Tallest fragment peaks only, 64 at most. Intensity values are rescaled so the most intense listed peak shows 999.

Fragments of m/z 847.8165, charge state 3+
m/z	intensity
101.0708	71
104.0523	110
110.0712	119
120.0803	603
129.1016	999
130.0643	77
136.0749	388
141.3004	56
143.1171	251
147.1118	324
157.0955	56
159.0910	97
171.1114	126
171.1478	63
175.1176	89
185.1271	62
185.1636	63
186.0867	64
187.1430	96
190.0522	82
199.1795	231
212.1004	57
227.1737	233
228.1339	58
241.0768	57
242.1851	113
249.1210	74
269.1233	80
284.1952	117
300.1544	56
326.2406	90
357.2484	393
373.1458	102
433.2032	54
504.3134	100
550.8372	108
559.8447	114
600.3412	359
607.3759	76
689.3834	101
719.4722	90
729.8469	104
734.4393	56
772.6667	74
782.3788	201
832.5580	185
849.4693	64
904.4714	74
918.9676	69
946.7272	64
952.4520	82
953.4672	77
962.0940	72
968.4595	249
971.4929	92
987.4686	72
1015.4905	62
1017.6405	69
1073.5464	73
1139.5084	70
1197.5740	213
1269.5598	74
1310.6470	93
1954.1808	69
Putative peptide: GLLKPPILGQTILTQWMM[Oxidation]FPLK, probability 55%; GLLKPPILGQTILTQWM[Oxidation]MFPLK, probability 45%
Positional isomers that this scan does not fully resolve.
Protein: Beta-galactosidase-1-like protein (GLB1L, Q6UWU2) | Position in protein: 492-513 | Species: Homo sapiens
Fragment matches, assuming the first: 101.0708 [Q immonium] | 104.0523 [M immonium] | 120.0803 [F immonium] | 129.1016 [y1-H2O] | 143.1171 [a2] | 147.1118 [y1] | 159.0910 [W immonium] | 171.1114 [b2] | 186.0867 [int GQ] | 199.1795 [int LL-CO] | 227.1737 [int LL] | 242.1851 [y2-H2O] | 284.1952 [b3] | 357.2484 [y3] | 504.3134 [y4] | 550.8372 [b11-H2O^2+] | 559.8447 [b11^2+] | 607.3759 [b12-H2O^2+] | 719.4722 [b7] | 782.3788 [y6] | 832.5580 [b8] | 904.4714 [y7-CH4SO] | 968.4595 [y7] | 1017.6405 [b10] | 1197.5740 [y9] | 1310.6470 [y10]

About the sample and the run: Sample source (organism): Homo sapiens. Sample details: material: ejaculated spermatozoa. The peptides result from digestion with trypsin. These are HCD spectra.